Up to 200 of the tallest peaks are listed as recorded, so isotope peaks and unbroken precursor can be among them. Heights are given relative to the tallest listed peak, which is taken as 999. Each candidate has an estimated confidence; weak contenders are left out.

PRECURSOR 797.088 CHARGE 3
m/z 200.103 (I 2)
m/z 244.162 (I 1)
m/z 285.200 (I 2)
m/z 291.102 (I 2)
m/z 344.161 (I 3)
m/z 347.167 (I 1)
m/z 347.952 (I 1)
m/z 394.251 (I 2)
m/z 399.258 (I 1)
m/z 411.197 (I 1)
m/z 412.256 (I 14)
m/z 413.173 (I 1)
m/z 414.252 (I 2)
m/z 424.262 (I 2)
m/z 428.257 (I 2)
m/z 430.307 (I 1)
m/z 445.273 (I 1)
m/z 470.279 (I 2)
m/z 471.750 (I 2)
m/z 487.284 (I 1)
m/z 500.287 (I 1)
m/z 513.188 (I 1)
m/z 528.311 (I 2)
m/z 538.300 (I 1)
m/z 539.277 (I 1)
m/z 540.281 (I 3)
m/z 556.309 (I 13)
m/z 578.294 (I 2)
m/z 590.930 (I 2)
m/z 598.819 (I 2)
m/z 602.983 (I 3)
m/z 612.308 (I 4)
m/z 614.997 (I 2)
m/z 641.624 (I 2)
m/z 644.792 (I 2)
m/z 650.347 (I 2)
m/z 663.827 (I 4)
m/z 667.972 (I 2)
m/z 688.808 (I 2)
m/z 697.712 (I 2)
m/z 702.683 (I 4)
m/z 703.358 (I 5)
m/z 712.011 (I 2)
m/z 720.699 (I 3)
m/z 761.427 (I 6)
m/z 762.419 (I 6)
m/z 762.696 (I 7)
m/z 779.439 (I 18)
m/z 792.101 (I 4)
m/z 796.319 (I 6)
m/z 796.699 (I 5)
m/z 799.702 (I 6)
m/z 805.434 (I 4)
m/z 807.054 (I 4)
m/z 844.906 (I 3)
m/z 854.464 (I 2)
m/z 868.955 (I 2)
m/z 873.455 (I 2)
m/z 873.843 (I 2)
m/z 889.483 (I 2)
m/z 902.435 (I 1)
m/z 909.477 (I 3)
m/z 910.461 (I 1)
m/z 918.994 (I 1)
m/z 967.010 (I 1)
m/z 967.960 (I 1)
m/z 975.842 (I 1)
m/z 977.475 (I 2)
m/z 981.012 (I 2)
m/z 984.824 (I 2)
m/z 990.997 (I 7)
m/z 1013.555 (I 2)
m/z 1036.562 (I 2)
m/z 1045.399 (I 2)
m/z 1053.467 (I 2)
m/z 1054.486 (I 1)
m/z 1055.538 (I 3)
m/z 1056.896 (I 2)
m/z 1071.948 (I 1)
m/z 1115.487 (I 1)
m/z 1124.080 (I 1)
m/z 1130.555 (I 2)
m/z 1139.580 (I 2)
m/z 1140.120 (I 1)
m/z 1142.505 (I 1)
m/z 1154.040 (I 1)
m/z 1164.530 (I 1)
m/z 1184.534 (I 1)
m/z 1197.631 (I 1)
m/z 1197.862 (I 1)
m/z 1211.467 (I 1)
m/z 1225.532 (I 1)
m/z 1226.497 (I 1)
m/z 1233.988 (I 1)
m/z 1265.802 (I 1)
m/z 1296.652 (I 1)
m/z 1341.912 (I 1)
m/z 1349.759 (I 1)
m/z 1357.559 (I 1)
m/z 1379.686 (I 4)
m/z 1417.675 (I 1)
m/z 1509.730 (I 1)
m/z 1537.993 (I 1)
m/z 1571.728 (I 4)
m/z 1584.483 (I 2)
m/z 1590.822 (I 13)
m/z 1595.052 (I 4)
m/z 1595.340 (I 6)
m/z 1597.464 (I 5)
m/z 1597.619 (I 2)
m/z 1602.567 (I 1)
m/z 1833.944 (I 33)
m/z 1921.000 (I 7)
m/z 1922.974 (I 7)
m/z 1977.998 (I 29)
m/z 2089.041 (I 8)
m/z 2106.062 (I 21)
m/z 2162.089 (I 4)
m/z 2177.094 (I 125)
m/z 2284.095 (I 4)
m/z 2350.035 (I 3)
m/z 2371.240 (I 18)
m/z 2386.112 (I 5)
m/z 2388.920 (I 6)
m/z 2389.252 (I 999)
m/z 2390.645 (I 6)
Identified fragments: 612.308 -> y6; 663.827 -> y12++; 868.955 -> y15++ +PLK(lac); 1833.944 -> y16 +P; 1977.998 -> y18 +GS; 2106.062 -> y19 +Q; 2177.094 -> y20 +A; 412.256 -> b4; 556.309 -> b6 +GS; 889.483 -> b16++; 1509.730 -> y13-NH3; 2089.041 -> y19-NH3; 538.300 -> b6-H2O; 539.277 -> b6-NH3; 909.477 -> b17-NH3++; 528.311 -> a6; 2389.252 -> prec
Sequences that fit:
1. LVAQGSPPLK(lac)EWQSLAGPHSSK (30%)

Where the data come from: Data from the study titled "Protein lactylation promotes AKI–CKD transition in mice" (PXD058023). organism=Mus musculus. Digested with trypsin. The peptides were measured on timsTOF Pro. These are deconvoluted peaks, so an ion of higher charge, the precursor included, can appear at its 1+ m/z.